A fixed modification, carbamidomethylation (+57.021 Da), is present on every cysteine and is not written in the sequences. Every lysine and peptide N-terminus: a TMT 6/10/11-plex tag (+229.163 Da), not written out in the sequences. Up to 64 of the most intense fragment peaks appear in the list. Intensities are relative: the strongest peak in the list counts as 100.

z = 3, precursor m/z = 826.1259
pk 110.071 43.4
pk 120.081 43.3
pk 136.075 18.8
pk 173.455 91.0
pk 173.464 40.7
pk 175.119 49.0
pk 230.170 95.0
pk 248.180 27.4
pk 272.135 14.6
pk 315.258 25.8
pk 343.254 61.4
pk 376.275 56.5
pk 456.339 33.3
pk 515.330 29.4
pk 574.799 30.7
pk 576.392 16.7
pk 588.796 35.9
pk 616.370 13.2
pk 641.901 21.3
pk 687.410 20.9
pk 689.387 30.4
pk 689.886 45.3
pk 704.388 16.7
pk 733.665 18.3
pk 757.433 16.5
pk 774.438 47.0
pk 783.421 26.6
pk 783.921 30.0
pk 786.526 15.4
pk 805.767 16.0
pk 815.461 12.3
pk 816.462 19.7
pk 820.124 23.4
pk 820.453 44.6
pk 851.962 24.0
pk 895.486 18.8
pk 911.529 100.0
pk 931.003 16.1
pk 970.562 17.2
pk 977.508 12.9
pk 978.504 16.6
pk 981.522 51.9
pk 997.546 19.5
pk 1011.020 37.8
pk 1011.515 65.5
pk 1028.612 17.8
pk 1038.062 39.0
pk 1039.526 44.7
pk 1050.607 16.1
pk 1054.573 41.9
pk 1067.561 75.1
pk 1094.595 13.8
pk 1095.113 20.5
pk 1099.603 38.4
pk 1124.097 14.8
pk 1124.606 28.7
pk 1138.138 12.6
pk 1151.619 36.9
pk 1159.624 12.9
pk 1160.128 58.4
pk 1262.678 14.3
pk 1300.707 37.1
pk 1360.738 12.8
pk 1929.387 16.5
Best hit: LLCASPVEYFRPGLELLNR (0.99)
PTMs: only the fixed ones | Molecular formula: C110[13C]4H183N28[15N]O30S | Error: +1.9 ppm | Share of listed intensity explained: 59% | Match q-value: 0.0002 | From protein: Protein angel homolog 1 (ANGEL1, Q9UNK9) | Organism: Homo sapiens | Neutral mass: 2475.356 Da | Order taken from the database: P6-V7, F10-R11, P12-E15, L17-N18
Fragment annotation:
120.081: F immonium
136.075: Y immonium
175.119: y(1)
230.170: tag ion
272.135: y(2)-NH3
315.258: a(1)
343.254: b(1)
456.339: b(2)
515.330: y(4)
616.370: b(3)
687.410: b(4)
689.387: y(11) 2+
689.886: y(11) 2+ 13C
774.438: b(5)
783.421: b(11) 2+
783.921: b(11) 2+ 13C
820.124: parent-H2O 3+
820.453: parent-NH3 3+
851.962: y(14) 2+
895.486: y(15) 2+
911.529: y(8)
931.003: y(16) 2+
970.562: b(7)
981.522: b(15) 2+
1011.020: y(17) 2+
1011.515: y(17) 2+ 13C
1038.062: b(16) 2+
1050.607: y(9)-NH3
1067.561: y(18) 2+
1099.603: b(8)
1151.619: b(18) 2+
1262.678: b(9)
1360.738: y(11)-NH3

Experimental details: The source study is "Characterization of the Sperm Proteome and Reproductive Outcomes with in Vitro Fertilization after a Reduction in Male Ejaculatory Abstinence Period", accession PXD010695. The biological source of the sample is Homo sapiens. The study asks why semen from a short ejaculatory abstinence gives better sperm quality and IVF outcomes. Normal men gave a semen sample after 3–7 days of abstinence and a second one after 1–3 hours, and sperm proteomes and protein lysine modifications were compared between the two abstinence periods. Sample details: material: sperm from semen; clinical group: normal. Digestion was done with trypsin. Note that the data were acquired on Orbitrap Fusion with HCD fragmentation.